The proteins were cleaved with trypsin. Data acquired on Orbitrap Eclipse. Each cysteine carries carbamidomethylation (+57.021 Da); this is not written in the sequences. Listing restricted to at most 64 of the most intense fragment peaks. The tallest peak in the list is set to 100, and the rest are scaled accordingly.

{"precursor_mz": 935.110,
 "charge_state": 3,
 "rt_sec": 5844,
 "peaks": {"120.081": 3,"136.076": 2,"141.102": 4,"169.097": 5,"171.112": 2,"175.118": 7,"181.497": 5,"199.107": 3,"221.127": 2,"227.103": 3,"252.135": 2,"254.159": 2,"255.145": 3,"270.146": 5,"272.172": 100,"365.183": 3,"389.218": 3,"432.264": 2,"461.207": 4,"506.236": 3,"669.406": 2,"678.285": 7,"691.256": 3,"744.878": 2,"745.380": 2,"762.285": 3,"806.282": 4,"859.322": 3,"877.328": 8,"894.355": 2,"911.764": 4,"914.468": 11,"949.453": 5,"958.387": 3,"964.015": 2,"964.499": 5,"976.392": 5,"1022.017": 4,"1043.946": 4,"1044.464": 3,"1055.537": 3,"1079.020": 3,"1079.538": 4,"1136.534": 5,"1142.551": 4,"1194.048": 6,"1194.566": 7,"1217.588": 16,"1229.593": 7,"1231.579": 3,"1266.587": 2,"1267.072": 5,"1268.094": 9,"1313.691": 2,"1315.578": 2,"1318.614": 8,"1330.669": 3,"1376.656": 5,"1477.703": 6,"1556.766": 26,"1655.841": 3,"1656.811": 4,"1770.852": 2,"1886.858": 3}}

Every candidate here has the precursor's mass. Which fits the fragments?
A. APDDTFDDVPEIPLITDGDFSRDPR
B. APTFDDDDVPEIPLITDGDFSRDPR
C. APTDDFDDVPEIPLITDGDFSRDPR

Choose B, APTFDDDDVPEIPLITDGDFSRDPR. Matches (b and y ions) = 13 for A, 16 for B and 14 for C.

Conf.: 99%
Annotation:
120.081 immonium F
141.102 a(2)
169.097 b(2)
171.112 int. PT-CO
175.118 y(1)
199.107 int. PT
227.103 int. PE
252.135 b(3)-H2O
254.159 y(2)-H2O
255.145 y(2)-NH3
270.146 b(3)
272.172 y(2)
461.207 int. PTFD
506.236 int. DFSR
691.256 int. PTFDDD
744.878 y(13)(2+)
745.380 y(13)(2+) 13C
762.285 b(7)
859.322 b(8)-H2O
877.328 b(8)
914.468 y(16)(2+)
949.453 y(8)
958.387 b(9)-H2O
964.015 y(17)(2+)
976.392 b(9)
1079.020 y(19)(2+)
1136.534 y(20)(2+)
1194.048 y(21)(2+)
1266.587 b(23)(2+)
1315.578 b(12)